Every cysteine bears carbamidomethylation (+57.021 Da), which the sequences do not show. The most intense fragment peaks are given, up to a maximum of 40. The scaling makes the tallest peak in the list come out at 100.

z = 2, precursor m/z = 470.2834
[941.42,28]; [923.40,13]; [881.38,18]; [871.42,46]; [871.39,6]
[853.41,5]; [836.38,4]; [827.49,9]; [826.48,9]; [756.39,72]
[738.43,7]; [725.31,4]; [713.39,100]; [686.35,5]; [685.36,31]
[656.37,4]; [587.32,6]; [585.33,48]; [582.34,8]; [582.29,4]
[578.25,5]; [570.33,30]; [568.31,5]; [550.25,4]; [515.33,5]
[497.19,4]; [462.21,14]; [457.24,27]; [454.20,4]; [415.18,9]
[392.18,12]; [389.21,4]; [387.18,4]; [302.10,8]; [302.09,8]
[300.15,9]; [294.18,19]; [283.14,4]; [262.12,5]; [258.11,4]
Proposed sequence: ILGAPVVDR
Probability: 0.99
Next best: none close
Molecular formula: C42H74N12O12
Precursor mass error: -2.8 ppm
Intensity explained: 29%
Measured neutral mass: 938.552 Da
Identified fragments: {"y(3)": 389.21, "y(5)": 585.33, "y(6)": 656.37, "y(7)": 713.39, "y(8)": 826.48, "y(5)-NH3": 568.31, "y(8) 13C": 827.49}

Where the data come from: This sample is of Caulobacter vibrioides NA1000 origin. Recorded for this sample: strain: NA1000; medium: PYE. Digestion: trypsin. MS instrument: timsTOF Pro.